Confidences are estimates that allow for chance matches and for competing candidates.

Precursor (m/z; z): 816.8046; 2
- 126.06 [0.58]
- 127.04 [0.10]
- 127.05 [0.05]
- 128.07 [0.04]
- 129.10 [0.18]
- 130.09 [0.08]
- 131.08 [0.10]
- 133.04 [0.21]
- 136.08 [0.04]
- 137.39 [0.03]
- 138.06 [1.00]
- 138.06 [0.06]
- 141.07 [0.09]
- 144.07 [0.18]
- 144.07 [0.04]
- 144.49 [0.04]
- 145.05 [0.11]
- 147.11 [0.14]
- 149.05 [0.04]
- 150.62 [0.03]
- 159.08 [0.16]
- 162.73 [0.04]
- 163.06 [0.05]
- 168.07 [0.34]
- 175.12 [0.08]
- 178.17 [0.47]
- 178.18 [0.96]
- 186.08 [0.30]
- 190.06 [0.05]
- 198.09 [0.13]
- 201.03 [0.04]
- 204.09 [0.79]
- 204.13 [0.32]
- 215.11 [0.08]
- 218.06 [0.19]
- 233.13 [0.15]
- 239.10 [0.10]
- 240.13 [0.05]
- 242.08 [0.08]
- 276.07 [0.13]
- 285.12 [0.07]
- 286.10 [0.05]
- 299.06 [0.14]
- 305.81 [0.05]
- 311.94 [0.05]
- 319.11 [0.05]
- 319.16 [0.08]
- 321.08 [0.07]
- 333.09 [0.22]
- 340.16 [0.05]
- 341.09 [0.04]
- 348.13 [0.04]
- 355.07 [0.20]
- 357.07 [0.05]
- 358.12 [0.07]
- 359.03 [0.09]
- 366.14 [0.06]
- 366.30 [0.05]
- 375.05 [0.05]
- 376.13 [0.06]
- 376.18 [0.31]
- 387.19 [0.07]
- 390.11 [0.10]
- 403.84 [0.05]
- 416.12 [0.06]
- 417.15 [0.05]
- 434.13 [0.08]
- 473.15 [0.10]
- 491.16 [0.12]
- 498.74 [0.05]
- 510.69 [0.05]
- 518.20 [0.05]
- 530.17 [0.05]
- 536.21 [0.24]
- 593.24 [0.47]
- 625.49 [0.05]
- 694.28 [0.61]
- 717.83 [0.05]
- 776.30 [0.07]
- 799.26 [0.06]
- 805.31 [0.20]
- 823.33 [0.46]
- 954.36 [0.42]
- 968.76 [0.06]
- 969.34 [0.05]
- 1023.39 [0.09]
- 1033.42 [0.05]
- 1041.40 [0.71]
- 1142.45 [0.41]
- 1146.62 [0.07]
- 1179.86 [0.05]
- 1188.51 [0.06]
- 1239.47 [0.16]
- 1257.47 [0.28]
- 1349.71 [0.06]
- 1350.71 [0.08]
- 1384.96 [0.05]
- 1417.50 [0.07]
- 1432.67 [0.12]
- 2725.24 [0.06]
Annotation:
m/z 147.11: y1
m/z 204.13: y2
m/z 319.16: y3
m/z 376.18: y4
m/z 536.21: y5
m/z 593.24: y6
m/z 694.28: y7
m/z 823.33: y8
m/z 954.36: y9
m/z 1041.40: y10
m/z 1142.45: y11
m/z 1257.47: y12
m/z 1417.50: y13
m/z 159.08: b2
m/z 376.13: b4
m/z 491.16: b5
m/z 129.10: y1-H2O
m/z 130.09: y1-NH3
m/z 518.20: y5-H2O
m/z 805.31: y8-H2O
m/z 1023.39: y10-H2O
m/z 1239.47: y12-H2O
m/z 141.07: b2-H2O
m/z 198.09: b3-H2O
m/z 358.12: b4-H2O
m/z 473.15: b5-H2O
m/z 131.08: a2
m/z 319.11: internal TGC[Carbamidomethyl]
m/z 333.09: internal GC[Carbamidomethyl]D
m/z 390.11: internal GC[Carbamidomethyl]GD
m/z 434.13: internal TGC[Carbamidomethyl]D
m/z 133.04: immonium C(cam)
ID: GTGC[Carbamidomethyl]DTSMETGC[Carbamidomethyl]GDGK (0.99)
Formula: C59H97N19O29S3 | Monoisotopic mass: 1631.5862 Da | Share of listed intensity explained: 44% | Protein's organism: Mus musculus | Residues the ladder does not order: G1-T2

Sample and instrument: Cleaved with trypsin. Tandem mass spectra were obtained on Orbitrap Fusion Lumos by means of HCD fragmentation.